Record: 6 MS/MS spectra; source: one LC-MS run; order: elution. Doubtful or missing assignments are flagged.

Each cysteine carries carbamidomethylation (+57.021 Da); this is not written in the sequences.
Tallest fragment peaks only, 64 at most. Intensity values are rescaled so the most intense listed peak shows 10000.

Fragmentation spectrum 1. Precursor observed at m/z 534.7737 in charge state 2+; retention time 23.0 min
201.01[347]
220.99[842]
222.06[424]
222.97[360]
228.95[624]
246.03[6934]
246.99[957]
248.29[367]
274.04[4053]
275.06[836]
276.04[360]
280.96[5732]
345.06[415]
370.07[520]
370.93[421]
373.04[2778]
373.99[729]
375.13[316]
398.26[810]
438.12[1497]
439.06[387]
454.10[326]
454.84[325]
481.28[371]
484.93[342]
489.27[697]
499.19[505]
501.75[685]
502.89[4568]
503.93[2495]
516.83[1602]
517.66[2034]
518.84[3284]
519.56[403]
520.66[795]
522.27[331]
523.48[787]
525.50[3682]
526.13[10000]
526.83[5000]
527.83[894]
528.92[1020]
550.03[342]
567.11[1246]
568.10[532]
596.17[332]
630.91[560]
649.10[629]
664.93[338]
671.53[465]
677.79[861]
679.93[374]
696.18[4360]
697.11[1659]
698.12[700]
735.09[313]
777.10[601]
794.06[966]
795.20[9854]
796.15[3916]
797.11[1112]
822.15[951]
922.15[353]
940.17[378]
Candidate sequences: {"CLDELYKK": 0.75}
Explained peaks: 246.03 -> a2, 274.04 -> b2, 398.26 -> y6(2+), 438.12 -> y3, 439.06 -> y3 13C, 525.50 -> precursor-H2O(2+), 794.06 -> b6, 795.20 -> y6, 796.15 -> y6 13C, 922.15 -> b7

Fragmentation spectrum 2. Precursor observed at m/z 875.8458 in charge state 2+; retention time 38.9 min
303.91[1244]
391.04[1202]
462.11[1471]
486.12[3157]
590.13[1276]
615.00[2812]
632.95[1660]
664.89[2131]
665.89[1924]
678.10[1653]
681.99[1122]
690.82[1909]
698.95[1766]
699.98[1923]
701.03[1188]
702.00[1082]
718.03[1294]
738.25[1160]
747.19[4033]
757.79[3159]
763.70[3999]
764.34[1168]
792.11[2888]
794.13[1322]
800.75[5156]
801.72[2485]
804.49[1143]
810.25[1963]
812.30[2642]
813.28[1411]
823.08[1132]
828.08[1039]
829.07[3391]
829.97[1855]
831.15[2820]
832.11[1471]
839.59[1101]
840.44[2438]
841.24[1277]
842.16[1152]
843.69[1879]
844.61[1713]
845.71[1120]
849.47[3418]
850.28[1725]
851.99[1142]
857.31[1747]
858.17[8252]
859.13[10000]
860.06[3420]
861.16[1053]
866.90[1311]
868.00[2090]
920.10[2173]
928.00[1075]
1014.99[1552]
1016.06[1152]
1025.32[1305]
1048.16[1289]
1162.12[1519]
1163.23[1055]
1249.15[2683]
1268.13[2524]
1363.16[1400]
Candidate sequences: none found

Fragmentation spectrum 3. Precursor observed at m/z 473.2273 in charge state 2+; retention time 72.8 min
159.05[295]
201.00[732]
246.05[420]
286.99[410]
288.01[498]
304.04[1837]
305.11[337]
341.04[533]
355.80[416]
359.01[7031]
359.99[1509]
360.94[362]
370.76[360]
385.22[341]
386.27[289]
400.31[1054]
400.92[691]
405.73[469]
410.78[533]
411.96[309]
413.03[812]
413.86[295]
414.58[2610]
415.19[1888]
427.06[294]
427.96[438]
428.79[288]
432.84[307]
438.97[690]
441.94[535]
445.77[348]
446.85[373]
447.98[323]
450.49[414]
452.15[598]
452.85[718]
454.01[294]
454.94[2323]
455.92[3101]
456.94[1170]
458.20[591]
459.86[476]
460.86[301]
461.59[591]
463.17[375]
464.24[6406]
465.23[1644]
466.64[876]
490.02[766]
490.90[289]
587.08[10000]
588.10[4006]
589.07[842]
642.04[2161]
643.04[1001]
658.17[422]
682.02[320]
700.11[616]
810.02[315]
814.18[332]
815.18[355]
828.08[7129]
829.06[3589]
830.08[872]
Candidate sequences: {"TGEAPWWV": 0.85}
Modified residues: none
Matched intensity: 64%
Explained peaks: 288.01 -> b3, 304.04 -> y2, 341.04 -> b4-H2O, 359.01 -> b4, 359.99 -> b4 13C, 455.92 -> b5, 456.94 -> b5 13C, 464.24 -> precursor-H2O(2+), 490.02 -> y3, 490.90 -> y3 13C, 587.08 -> y4, 588.10 -> y4 13C, 642.04 -> b6, 643.04 -> b6 13C, 658.17 -> y5, 828.08 -> b7, 829.06 -> b7 13C

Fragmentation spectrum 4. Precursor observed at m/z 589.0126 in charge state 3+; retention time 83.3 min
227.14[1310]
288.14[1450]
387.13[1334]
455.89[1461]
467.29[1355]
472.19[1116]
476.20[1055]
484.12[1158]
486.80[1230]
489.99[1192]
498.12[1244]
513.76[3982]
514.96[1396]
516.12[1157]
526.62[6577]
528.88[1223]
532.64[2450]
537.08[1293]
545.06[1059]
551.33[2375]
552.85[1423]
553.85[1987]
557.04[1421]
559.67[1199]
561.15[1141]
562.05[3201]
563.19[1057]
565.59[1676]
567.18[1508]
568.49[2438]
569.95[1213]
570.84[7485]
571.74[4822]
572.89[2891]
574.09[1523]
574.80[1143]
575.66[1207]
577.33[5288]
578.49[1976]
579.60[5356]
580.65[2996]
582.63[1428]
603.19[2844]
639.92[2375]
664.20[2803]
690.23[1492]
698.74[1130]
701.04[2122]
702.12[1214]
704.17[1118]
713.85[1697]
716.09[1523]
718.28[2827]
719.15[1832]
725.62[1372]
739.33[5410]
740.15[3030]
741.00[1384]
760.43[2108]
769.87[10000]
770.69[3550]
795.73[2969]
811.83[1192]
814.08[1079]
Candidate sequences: {"LLPQVLESALDAQVLR": 0.95}
Modified residues: none
Matched intensity: 23%
Explained peaks: 227.14 -> b2, 288.14 -> y2, 387.13 -> y3, 476.20 -> b9(2+), 486.80 -> y9(2+), 532.64 -> b10(2+), 551.33 -> y10(2+) or b5, 664.20 -> b6, 701.04 -> y6, 702.12 -> y6 13C, 739.33 -> b14(2+), 769.87 -> y14(2+)

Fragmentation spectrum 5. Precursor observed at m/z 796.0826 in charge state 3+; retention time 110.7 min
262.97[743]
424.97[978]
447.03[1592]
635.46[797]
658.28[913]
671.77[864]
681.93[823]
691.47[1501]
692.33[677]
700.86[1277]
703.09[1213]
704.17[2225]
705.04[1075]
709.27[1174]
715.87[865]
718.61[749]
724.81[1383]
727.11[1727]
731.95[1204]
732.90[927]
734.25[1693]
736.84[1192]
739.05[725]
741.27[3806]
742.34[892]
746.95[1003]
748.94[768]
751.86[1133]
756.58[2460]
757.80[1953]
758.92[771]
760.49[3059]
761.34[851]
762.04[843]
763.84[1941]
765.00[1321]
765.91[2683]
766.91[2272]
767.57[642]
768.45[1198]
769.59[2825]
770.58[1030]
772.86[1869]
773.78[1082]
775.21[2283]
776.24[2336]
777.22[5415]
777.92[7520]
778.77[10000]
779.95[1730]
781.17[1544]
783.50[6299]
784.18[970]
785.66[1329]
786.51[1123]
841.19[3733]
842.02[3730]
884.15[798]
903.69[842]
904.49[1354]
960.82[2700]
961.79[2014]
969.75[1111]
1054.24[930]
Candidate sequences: unknown

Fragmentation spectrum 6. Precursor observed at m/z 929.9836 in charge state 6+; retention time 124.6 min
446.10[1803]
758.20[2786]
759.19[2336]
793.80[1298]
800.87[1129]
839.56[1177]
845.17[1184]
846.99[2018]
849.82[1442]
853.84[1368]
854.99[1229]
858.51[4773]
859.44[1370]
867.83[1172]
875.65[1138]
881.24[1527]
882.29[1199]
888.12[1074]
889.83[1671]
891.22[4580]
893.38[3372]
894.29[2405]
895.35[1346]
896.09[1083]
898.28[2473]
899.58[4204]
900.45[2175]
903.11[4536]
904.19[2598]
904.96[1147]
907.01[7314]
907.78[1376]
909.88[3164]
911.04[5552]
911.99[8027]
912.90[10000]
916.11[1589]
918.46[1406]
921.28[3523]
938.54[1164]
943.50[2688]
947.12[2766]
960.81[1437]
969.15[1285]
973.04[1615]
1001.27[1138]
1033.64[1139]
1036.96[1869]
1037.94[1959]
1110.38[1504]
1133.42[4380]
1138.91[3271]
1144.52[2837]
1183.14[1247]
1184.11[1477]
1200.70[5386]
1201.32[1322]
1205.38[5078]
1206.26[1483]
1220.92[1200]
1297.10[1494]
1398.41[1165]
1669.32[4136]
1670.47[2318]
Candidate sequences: unidentified

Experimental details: Peptides were produced with trypsin as the protease. Method used for fragmentation: CID. Low-resolution MS/MS; allow 0.5 m/z on fragment masses.